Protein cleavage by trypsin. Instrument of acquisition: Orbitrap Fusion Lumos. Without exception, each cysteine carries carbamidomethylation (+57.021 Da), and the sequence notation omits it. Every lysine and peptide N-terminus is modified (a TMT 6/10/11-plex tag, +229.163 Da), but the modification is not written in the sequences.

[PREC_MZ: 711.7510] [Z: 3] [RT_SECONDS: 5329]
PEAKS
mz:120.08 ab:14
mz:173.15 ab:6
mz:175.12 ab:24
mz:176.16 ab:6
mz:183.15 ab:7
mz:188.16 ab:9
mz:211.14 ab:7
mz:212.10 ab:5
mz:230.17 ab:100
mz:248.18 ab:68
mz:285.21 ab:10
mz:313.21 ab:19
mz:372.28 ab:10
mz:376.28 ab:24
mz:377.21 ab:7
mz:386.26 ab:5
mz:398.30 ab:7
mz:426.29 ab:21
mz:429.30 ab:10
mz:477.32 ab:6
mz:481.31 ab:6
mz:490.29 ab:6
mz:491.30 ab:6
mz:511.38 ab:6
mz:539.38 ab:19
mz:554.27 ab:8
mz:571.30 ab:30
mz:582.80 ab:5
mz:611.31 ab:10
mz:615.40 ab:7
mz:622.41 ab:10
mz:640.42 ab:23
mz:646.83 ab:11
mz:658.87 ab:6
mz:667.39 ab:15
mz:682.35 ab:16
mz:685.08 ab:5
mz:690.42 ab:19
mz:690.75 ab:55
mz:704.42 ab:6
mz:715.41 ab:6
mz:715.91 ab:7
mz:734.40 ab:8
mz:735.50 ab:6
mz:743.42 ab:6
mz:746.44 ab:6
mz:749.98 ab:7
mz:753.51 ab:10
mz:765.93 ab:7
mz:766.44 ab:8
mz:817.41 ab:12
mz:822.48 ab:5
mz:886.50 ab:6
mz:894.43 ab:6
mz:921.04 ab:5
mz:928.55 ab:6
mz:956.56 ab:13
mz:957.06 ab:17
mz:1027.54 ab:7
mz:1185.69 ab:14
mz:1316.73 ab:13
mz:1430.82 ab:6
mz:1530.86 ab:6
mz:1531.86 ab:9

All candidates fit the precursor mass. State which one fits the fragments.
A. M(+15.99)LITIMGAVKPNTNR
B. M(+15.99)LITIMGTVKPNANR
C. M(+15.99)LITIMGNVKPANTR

Candidate B: M(+15.99)LITIMGTVKPNANR.

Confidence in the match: 0.99
Peak labels:
mz,ion
230.17,cleaved tag
571.30,y5+
175.12,y1+
640.42,b4-CH4SO+
426.29,b2-CH4SO+
690.42,parent-CH4SO+++
539.38,b3-CH4SO+
1185.69,y9+
1316.73,y10+
753.51,b5-CH4SO+
1531.86,y12+ 13C
554.27,y5-NH3+
766.44,y12++ 13C
377.21,b1+
715.91,y11++ 13C
765.93,y12++
928.55,y6+
658.87,y10++
715.41,y11++
1530.86,y12+
704.42,b4+
490.29,b2+
822.48,y13++